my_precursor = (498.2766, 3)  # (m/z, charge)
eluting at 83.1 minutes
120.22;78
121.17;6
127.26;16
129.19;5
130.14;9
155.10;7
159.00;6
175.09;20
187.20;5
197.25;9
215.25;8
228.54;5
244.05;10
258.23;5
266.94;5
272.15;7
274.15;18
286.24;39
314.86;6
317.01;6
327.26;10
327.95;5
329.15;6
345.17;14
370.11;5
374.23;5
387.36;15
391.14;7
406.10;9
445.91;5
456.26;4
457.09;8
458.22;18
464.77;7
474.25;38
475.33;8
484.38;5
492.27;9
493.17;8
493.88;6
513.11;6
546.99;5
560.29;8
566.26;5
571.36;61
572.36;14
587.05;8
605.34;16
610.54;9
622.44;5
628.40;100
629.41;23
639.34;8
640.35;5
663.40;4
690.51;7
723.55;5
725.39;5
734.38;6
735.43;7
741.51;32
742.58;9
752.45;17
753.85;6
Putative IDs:
#1 ITDQFFLGPSLVR: 0.99
Calculated mass: 1491.8086 Da
Precursor mass error: -0.4 ppm
Intensity explained: 67%
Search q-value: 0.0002
Protein match: Outer membrane protein assembly factor BamA (bamA, A0A2N9ASX0)
Observed mass: 1491.808 Da
Annotation: 120.22 -> F immonium, 175.09 -> y1, 187.20 -> a2, 215.25 -> b2, 274.15 -> y2, 286.24 -> y5++, 314.86 -> y6++, 387.36 -> y3, 458.22 -> b4, 474.25 -> y4, 475.33 -> y4 13C, 492.27 -> prec-H2O+++, 571.36 -> y5, 572.36 -> y5 13C, 605.34 -> b5, 610.54 -> b11++, 628.40 -> y6, 629.41 -> y6 13C, 690.51 -> y12++, 734.38 -> b6-H2O, 741.51 -> y7, 742.58 -> y7 13C, 752.45 -> b6

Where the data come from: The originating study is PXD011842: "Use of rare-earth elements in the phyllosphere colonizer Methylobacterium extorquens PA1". Origin (species): Methylorubrum extorquens PA1. Experimental condition: strain: PA1; material: bacterial cells. The proteins were cleaved with trypsin. The spectra come from Orbitrap Fusion, and fragmentation was by HCD. MS2 resolution: low (0.5 m/z tolerance).